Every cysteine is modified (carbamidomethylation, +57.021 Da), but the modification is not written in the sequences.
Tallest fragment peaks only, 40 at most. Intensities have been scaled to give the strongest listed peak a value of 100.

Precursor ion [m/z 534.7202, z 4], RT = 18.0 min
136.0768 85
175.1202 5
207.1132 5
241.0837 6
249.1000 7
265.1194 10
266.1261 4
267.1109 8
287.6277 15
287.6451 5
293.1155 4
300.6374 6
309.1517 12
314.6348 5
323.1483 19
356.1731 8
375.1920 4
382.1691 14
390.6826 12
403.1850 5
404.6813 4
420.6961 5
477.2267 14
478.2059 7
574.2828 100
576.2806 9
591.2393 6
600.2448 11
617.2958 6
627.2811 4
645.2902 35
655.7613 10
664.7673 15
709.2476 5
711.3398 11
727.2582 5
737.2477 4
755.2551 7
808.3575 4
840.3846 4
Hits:
#1 GAHHGNAYEEDDEHPGMNR	99%
Molecular formula: C86H122N30O33S | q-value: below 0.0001 | Protein: DnaJ homolog subfamily A member 1 (LOC113500490, A0A7E5W8U8) | Location: 380-398 | Measured neutral mass: 2134.852 Da | Residues whose order the peaks leave open: G1-H3, G5-N6, E10-D11, G16-N18
Peak identities:
136.0768: Imm-Y
175.1202: y1
249.1000: internal EH-H2O
265.1194: internal YE-CO
266.1261: b3
267.1109: internal EH
287.6277: b6++
287.6451: y5++
293.1155: internal YE
314.6348: b7-NH3++
323.1483: b7++
356.1731: y6++
375.1920: a4
403.1850: b4
404.6813: b8++
420.6961: y7++
477.2267: y4
478.2059: y8++
574.2828: y5
591.2393: b11++
600.2448: y10++
617.2958: a7
627.2811: b7-H2O
645.2902: b7
655.7613: y11-H2O++
664.7673: y11++
711.3398: y6
808.3575: b8
840.3846: y7

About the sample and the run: Organism: Trichoplusia ni. Experimental condition: strain: High Five cells; material: purified recombinant human UBR4/KCMF1/CALM1 complex with copurified insect proteins; extract: HisTrap affinity and size-exclusion purification. For digestion, trypsin was used. For these measurements the instrument was Orbitrap Exploris 480 and fragmentation was done by HCD.